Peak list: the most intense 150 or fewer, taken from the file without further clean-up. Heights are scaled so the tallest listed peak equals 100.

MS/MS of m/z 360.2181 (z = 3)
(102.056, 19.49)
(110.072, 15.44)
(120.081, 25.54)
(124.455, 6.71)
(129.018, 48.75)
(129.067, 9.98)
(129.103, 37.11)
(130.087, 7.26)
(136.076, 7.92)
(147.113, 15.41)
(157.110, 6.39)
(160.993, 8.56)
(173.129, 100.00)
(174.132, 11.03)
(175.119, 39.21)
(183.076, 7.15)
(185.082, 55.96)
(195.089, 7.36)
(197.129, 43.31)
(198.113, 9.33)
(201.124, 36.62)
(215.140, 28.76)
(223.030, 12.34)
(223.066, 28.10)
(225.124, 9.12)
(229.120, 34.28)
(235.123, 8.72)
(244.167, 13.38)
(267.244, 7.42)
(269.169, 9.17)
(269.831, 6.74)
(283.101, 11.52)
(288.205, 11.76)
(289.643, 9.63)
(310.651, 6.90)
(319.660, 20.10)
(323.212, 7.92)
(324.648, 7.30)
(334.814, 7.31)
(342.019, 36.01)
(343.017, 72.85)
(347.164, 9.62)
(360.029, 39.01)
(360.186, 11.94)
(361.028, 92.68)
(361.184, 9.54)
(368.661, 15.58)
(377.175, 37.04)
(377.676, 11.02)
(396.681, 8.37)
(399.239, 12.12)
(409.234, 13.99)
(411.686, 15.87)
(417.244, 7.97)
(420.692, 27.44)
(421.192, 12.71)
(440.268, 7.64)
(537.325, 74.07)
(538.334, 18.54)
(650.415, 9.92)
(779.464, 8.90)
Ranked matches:
1. SLVEIPHRK: 99%
Elemental formula: C48H83N15O13; Precursor error: +2.8 ppm; Cleavages seen: 6 of 8; Protein's organism: Saccharomyces cerevisiae; Residues whose order the peaks leave open: S1-L2, H7-R8
Assigned peaks: 102.056 [imm. E], 110.072 [imm. H], 129.103 [y1-H2O+], 130.087 [y1-NH3+], 147.113 [y1+], 173.129 [a2+], 174.132 [a2+ 13C], 201.124 [b2+], 269.169 [y4++], 440.268 [y3+], 537.325 [y4+], 538.334 [y4+ 13C], 650.415 [y5+], 779.464 [y6+]

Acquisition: Source species: Saccharomyces cerevisiae. Sample conditions: material: mitochondria; genotype: fmp40 deletion; method: Orbitrap Exploris 480, DDA positive mode. The protease here was trypsin. The experiment used HCD for fragmentation.